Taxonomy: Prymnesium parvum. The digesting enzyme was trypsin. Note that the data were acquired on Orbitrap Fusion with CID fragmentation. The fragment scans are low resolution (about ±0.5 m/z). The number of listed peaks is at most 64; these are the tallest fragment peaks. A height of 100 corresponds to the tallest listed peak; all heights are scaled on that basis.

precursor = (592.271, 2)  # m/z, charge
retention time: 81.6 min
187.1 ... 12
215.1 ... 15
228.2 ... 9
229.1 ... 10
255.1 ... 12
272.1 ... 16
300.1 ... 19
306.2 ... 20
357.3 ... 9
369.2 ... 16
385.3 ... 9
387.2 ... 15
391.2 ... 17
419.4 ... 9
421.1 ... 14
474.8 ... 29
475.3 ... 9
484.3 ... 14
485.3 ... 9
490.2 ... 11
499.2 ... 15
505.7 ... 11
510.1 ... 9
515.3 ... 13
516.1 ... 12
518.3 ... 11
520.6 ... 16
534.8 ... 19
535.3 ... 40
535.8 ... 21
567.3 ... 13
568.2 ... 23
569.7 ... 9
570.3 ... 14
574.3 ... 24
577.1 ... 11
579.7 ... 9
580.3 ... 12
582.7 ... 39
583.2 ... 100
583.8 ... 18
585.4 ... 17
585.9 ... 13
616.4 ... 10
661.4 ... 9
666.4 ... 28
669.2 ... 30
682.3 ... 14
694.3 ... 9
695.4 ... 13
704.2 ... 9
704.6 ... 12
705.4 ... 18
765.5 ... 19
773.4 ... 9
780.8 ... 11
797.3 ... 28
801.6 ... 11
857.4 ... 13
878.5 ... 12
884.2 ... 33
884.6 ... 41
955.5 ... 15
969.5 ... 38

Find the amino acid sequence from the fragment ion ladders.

A precursor at m/z 592.271 with charge 2+ means a neutral mass of 1182.527 Da.

y ladder, read from the C-terminal end, beginning with water plus a proton (19.018):
y2 306.2: +287.2 = a gap (could be M + R, or T + W, in either order)
y3 421.1: +114.9 = D
y4 568.2: +147.1 = F
y5 669.2: +101.0 = T
y6 797.3: +128.1 = K/Q
y7 884.6: +87.3 = S
Final y -> MH+: 298.9 = a gap (could be L/I + W, in either order)

b series, read from the N-terminus, beginning at a proton (1.007):
b? 187.1: +186.1 = a gap (could be W, or A + D, or E + G, or S + V, in either order)
b? 300.1: +113.0 = L/I
b? 387.2: +87.1 = S

Putting the steps together: <gap 186.1>LS(K/Q)TFD<gap 287.2>. This is not a full sequence. Any L could be I.

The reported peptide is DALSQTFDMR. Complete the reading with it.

- DA: calculated 186.064, observed 186.1
- MR: calculated 287.142, observed 287.2
Peptide mass: 1182.534 Da (calculated).

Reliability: 99%
Matched peaks: 187.1 is b2 | 272.1 is a3 | 300.1 is b3 | 306.2 is y2 | 369.2 is b4-H2O | 387.2 is b4 | 421.1 is y3 | 499.2 is y8^2 | 534.8 is y9^2 | 568.2 is y4 | 583.2 is p-H2O^2 | 669.2 is y5 | 797.3 is y6 | 884.6 is y7